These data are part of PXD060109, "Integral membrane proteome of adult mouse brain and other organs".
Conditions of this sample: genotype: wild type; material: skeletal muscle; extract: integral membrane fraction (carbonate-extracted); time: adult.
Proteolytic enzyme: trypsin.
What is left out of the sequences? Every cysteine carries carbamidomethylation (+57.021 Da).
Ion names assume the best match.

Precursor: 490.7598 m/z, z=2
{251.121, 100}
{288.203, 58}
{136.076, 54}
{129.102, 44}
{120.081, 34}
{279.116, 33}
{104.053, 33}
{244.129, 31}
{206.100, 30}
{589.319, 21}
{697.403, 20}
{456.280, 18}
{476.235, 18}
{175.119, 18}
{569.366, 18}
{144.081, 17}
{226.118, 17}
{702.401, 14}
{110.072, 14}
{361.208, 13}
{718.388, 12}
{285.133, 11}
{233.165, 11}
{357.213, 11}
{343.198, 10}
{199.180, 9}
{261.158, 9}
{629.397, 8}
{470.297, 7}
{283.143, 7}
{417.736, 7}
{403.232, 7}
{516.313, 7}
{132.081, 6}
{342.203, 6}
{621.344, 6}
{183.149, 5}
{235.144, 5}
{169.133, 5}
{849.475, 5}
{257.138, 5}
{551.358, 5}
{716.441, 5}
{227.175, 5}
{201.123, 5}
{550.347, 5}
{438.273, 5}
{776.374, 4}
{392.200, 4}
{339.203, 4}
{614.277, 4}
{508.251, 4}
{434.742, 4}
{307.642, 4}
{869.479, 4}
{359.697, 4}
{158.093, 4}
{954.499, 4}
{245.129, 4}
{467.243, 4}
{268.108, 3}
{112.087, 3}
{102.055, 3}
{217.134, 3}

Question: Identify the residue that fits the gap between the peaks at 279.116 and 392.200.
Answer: A residue mass of 113.084, that of leucine or isoleucine (L/I), matches the observed gap of 113.084.

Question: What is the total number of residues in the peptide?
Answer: It has 8 residues.

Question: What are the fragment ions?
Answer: y3 (361.21), y4 (476.24), y5 (589.32), y6 (702.40), y7 (849.48), b2 (279.12), b3 (392.20), y3-H2O (343.20), a2 (251.12), int IID (342.20), int IDK (357.21), int IDKV (456.28), int IIDK (470.30), immonium M (104.05), immonium F (120.08)

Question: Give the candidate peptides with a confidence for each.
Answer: MFIIDKVD
Match confidence: 0.99

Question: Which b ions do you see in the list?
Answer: b2 and b3.

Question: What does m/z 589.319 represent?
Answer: Ion: y5. m/z: 589.319. Corresponds to the last 5 residues (IDKVD), charge 1+.